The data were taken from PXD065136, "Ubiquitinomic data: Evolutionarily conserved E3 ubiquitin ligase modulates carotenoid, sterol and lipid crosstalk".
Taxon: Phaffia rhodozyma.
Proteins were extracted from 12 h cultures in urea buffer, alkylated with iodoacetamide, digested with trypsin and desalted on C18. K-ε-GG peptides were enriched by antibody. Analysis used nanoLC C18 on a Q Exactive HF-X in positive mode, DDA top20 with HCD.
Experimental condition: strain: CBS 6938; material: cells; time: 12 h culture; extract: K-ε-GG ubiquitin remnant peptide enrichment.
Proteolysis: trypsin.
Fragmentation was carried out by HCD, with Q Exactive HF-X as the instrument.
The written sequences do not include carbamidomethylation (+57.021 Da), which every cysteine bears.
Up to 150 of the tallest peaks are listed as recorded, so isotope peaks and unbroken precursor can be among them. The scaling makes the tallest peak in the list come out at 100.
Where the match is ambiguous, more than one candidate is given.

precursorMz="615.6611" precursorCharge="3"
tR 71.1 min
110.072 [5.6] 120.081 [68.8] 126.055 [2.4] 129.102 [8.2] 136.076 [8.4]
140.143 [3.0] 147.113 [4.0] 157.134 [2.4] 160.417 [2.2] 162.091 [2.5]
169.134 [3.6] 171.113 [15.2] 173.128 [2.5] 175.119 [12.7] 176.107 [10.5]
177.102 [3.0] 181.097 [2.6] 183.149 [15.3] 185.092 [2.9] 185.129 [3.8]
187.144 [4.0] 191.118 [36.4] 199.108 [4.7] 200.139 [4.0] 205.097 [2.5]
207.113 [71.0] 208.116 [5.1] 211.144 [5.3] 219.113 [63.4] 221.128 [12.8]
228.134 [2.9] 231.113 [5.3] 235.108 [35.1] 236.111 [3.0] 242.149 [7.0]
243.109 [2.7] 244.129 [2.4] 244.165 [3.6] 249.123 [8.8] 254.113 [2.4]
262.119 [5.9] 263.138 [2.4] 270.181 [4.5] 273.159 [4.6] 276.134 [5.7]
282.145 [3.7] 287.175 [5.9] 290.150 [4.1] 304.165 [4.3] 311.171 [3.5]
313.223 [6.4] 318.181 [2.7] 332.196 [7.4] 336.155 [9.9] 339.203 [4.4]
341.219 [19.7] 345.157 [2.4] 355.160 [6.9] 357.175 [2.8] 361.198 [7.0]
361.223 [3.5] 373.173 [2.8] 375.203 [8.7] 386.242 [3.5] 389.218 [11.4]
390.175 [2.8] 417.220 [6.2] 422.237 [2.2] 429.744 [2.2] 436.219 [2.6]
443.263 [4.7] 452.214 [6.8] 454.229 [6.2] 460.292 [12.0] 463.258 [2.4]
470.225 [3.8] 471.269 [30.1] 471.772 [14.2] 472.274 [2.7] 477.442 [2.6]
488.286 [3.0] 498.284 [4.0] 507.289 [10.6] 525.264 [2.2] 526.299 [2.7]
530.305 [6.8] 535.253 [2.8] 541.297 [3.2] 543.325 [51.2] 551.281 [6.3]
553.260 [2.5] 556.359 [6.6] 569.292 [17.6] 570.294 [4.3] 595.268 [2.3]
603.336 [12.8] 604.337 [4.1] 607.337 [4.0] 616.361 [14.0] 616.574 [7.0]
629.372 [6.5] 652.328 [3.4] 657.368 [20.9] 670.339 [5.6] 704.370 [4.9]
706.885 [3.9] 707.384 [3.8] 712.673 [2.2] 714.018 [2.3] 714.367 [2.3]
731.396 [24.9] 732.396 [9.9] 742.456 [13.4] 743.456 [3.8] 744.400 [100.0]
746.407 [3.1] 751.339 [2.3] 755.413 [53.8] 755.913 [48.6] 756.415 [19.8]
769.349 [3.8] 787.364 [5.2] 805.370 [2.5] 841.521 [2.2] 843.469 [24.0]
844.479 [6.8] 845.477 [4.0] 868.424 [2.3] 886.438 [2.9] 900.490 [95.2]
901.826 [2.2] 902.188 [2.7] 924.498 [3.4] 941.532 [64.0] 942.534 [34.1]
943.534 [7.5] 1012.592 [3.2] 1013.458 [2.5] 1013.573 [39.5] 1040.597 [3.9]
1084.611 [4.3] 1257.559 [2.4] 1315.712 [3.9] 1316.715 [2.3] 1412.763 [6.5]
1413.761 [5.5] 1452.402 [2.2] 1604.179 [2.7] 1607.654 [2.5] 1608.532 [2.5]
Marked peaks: {"207.113": "a2+", "120.081": "imm(F)", "941.532": "y6+", "755.413": "y12++", "755.913": "y12++ isotope", "235.108": "b2+", "942.534": "y6+ isotope", "471.269": "y6++", "731.396": "y4+", "756.415": "y12++ 2nd isotope", "569.292": "PPSSTV internal", "471.772": "y6++ isotope", "603.336": "y3+", "175.119": "y1+", "336.155": "b3+", "732.396": "y4+ isotope", "943.534": "y6+ 2nd isotope", "361.198": "y2+", "1412.763": "y11+", "1413.761": "y11+ isotope", "787.364": "b8-H2O+", "208.116": "a2+ isotope", "339.203": "PIQ internal", "570.294": "PPSSTV internal isotope", "604.337": "y3+ isotope", "1040.597": "y7+", "1315.712": "y10+", "706.885": "y11++", "470.225": "PPSST internal", "707.384": "y11++ isotope", "282.145": "PPS internal", "924.498": "y6-NH3+", "746.407": "y12-H2O++", "236.111": "b2+ isotope", "886.438": "b9-H2O+", "373.173": "PSST internal", "472.274": "y6++ 2nd isotope", "805.370": "b8+", "714.367": "y4-NH3+", "1316.715": "y10+ isotope"}
Shortlist:
1) SFTPPSSTVPIQK(gg)WR: 0.99
Chemical formula: C84H129N23O24 | Calculated mass: 1843.9581 Da | Mass error: +1.8 ppm | Share of listed intensity explained: 40% | Bonds covered: 10 of 14 | From protein: Presequence protease, mitochondrial (A0A0F7SL97) | Precursor neutral mass: 1843.961 Da
Likely also present: FALGVSNPSALR (2+, m/z 616.34): b2+ 219.113, b3+ 332.196, b4+ 389.218, b5+ 488.286, y5+ 543.325, y6+ 657.368, y7+ 744.400, y8+ 843.469, y9+ 900.490, y10+ 1013.573, y11+ 1084.611